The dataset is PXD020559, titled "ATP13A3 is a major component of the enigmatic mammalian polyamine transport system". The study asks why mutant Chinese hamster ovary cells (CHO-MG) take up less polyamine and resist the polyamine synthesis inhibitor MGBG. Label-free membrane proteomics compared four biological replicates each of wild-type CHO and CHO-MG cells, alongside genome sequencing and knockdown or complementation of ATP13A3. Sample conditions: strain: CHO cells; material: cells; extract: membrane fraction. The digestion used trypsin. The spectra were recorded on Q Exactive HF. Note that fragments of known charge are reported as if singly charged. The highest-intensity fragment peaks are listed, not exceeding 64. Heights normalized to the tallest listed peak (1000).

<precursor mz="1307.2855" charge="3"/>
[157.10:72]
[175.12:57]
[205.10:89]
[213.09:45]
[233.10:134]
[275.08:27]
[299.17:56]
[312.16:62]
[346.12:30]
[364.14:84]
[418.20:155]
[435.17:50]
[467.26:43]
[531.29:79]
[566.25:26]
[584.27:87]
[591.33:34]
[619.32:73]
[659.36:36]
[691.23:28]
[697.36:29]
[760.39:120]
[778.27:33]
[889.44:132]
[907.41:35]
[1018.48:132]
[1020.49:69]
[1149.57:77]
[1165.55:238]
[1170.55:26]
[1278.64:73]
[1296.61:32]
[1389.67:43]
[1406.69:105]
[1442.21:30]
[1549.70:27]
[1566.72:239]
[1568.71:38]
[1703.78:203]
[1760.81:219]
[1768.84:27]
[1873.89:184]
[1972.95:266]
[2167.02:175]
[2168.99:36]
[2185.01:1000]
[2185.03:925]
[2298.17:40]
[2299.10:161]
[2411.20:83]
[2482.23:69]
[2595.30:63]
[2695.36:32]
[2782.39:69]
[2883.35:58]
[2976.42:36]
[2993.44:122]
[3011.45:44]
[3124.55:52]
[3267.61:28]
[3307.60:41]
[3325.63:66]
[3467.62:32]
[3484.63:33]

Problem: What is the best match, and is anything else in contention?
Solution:
1) TMMAC[Carbamidomethyl]GGSIQTSVNALIPDVLGHC[Carbamidomethyl]QLFEETQIGGER, probability 99%

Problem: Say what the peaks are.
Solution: y1 (175.12) | a2 (205.10) | internal PD (213.09) | b2 (233.10) | internal C[Carbamidomethyl]GG (275.08) | internal NAL (299.17) | internal PDV (312.16) | b3-H2O (346.12) | b3 (364.14) | y4 (418.20) | b4 (435.17) | y5 (531.29) | internal PDVLGH (619.32) | b7-H2O (691.23) | y7 (760.39) | b8-H2O (778.27) | y8 (889.44) | y9 (1018.48) | y20++ (1149.57) | y10 (1165.55) | y11 (1278.64) | y12-NH3 (1389.67) | y12 (1406.69) | y26++ (1442.21) | y13-NH3 (1549.70) | y13 (1566.72) | y14 (1703.78) | y15 (1760.81) | y16 (1873.89) | y17 (1972.95) | y19-H2O (2167.02) | y19 (2185.03) | y21 (2411.20) | y22 (2482.23) | y24 (2695.36) | y25 (2782.39) | y28 (3124.55) | y31 (3325.63) | b32-H2O (3484.63)